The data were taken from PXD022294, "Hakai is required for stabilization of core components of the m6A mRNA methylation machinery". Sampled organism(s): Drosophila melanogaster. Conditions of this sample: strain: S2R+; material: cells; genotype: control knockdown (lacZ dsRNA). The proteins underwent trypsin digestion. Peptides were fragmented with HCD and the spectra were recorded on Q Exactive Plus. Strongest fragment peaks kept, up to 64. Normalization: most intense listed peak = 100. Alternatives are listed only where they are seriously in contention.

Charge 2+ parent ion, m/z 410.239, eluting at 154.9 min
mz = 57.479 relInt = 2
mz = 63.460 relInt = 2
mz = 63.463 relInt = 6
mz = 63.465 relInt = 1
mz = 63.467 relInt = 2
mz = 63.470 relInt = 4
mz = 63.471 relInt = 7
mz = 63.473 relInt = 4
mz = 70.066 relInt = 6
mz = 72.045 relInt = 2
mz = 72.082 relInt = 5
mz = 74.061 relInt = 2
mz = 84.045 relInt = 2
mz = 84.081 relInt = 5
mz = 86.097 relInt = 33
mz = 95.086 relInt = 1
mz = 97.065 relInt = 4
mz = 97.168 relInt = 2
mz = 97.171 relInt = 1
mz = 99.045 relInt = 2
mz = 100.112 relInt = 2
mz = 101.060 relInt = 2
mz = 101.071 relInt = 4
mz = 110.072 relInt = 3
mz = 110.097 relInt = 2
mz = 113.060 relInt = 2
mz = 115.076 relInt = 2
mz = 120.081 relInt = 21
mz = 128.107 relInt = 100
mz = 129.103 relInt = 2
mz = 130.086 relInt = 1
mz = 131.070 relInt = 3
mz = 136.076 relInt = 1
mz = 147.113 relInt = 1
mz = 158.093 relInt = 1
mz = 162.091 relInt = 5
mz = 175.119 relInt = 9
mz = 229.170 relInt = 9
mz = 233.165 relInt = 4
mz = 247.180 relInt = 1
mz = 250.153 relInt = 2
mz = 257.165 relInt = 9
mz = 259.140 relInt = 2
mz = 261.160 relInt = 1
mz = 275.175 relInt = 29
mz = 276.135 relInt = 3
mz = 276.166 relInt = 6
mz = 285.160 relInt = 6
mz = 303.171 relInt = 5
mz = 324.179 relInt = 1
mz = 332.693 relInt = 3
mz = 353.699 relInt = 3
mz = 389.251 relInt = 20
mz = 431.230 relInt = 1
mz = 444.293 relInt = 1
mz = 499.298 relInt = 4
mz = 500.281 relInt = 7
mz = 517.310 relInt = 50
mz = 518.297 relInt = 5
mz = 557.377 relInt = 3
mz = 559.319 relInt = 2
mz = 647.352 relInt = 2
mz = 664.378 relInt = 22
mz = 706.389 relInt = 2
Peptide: [Acetyl]-IFGANKK
Probability correct: 75%
Other candidates: something else [25%]
Identified fragments: imm(K-NH3) (84.081) | imm(L/I) (86.097) | imm(F) (120.081) | a(1) (128.107) | y(1)-H2O (129.103) | y(1)-NH3 (130.086) | y(1) (147.113) | a(2) (275.175) | internal FGA (276.135) | b(2)-H2O (285.160) | b(2) (303.171) | y(6)-NH3++ (324.179) | y(6)++ (332.693) | y(3) (389.251) | b(4) (431.230) | y(5)-NH3 (500.281) | y(5) (517.310) | y(6)-NH3 (647.352) | y(6) (664.378)